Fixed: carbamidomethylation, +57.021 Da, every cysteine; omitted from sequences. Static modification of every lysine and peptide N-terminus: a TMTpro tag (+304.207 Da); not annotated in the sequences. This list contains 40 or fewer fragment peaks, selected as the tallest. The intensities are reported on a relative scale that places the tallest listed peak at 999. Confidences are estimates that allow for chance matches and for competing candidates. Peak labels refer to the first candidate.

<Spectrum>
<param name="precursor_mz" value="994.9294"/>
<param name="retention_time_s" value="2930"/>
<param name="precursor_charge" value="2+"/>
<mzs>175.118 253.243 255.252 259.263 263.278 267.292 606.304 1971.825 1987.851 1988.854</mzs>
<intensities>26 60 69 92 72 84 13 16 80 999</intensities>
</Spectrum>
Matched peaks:
1988.854,precursor
175.118,y1
606.304,y5
Candidate peptides:
- SQAGGACDCGDSNVMR 60%
Observed mass: 1987.844 Da

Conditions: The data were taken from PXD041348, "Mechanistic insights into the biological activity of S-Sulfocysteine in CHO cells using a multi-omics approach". Biological source: Cricetulus griseus. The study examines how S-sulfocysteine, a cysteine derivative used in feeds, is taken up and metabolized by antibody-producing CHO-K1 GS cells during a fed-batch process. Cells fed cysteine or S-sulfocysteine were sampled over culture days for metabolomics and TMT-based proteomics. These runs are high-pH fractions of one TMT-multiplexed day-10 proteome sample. The sample: run type: fraction series; strain: CHO-K1 GS; material: cells; extract: tryptic peptides, high pH reversed-phase fraction; fraction: fraction 1. Proteolysis: trypsin. Tandem mass spectra were obtained on timsTOF Pro.